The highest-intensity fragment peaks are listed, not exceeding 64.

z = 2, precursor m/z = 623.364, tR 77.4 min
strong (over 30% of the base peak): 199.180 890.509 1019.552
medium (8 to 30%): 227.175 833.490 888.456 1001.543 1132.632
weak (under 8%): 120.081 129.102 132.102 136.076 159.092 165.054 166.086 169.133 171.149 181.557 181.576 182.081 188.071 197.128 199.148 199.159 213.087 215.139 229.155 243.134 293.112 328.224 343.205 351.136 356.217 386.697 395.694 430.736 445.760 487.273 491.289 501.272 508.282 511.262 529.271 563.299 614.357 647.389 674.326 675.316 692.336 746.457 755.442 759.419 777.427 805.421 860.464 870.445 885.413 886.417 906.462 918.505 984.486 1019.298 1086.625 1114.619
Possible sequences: {"LLEGSVRYPVL": "firm"}
Modifications: none; Formula: C58H96N14O16; Calculated monoisotopic mass: 1244.7129 Da; Bond coverage: 10 of 10; Protein: Hyaluronan and proteoglycan link protein 2 (HAPLN2, Q9GZV7); Residues: 199-209; Neutral mass: 1244.713 Da
Annotation:
1019.552 y9
199.180 a2
890.509 y8
227.175 b2
1001.543 y9-H2O
1132.632 y10
833.490 y7
746.457 y6
243.134 int(LE)
918.505 b8
136.076 imm. Y
328.224 y3
755.442 b7
197.128 int(PV)
215.139 int(LE-CO)
1114.619 b10
647.389 y5
169.133 int(PV-CO)
356.217 b3
132.102 y1
508.282 b9 2+
614.357 precursor-H2O 2+
1086.625 a10
491.289 y4
445.760 y8 2+
501.272 y9-H2O 2+

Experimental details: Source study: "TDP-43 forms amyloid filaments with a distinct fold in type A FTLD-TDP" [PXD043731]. Taxonomy: Homo sapiens. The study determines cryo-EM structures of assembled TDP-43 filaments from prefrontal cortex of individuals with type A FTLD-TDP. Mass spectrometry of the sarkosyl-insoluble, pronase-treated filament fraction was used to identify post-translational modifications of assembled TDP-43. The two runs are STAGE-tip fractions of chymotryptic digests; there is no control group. Cleaved with chymotrypsin. Data were collected with HCD fragmentation on Orbitrap Eclipse.